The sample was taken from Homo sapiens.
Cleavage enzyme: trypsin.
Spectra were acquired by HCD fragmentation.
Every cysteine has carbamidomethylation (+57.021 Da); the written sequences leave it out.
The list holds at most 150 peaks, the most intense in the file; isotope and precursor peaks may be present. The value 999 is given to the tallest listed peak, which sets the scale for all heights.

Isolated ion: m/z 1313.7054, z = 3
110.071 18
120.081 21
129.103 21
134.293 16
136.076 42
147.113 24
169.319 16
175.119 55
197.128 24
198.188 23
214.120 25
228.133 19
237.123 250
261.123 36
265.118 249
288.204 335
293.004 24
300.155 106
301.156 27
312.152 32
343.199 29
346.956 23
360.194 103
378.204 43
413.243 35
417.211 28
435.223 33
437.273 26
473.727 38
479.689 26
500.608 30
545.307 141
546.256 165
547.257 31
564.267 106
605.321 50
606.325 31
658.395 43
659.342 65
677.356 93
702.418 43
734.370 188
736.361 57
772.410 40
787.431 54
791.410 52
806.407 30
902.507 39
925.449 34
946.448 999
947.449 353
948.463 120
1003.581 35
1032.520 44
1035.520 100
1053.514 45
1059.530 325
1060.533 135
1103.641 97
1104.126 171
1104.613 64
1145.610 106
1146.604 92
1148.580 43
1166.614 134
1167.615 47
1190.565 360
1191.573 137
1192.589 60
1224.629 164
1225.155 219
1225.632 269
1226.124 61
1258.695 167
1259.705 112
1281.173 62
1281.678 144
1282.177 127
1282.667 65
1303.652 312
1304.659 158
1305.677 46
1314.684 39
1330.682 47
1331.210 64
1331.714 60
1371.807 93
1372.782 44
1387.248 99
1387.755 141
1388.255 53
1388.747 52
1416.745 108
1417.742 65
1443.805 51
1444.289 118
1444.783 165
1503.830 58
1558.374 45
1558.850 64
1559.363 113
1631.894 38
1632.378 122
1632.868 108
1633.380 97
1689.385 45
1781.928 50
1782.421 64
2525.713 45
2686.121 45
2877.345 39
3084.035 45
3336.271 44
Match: TYIGEIFTQILVLPYVGKELNMIIMLPDETTDLR
Confidence in the match: 0.99
PTMs: none | Chemical formula: C181H292N40O53S2 | Calculated monoisotopic mass: 3938.0825 Da | Mass error: +3.0 ppm | Explained intensity: 62% | From protein: Serpin B6 (SERPINB6, P35237) | Taxon: Homo sapiens | Order not fixed by the main ion series: T1-Y2, F7-Q9, L11-V12, P14-M22, P27-D28, T30-D32
Labelled peaks: y1+ (175.119), y2+ (288.204), y5+ (605.321), y6+ (734.370), y8+ (946.448), y8++ (473.727), y9+ (1059.530), y10+ (1190.565), y11+ (1303.652), y12+ (1416.745), y21++ (1224.629), y22++ (1281.173), y24++ (1387.248), y25++ (1443.805), y28++ (1631.894), b2+ (265.118), b3+ (378.204), b4+ (435.223), b5+ (564.267), b6+ (677.356), b9+ (1053.514), b10+ (1166.614), b3-H2O+ (360.194), b4-H2O+ (417.211), b5-H2O+ (546.256), b6-H2O+ (659.342), b7-H2O+ (806.407), b9-H2O+ (1035.520), b10-H2O+ (1148.580), a2+ (237.123), internal LN (228.133), internal PY (261.123), internal IGE (300.155), internal TQI (343.199), internal IGEI (413.243), internal PYVGK (545.307), imm. F (120.081), imm. Y (136.076), internal IGE M+1 (301.156), b5-H2O+ M+1 (547.257), y5+ M+1 (606.325), y8+ M+1 (947.449), y9+ M+1 (1060.533), b10+ M+1 (1167.615), y10+ M+1 (1191.573), y22++ M+1 (1281.678), y22++ M+2 (1282.177), y11+ M+1 (1304.659), y24++ M+1 (1387.755), y24++ M+2 (1388.255), y24++ M+3 (1388.747), y12+ M+1 (1417.742)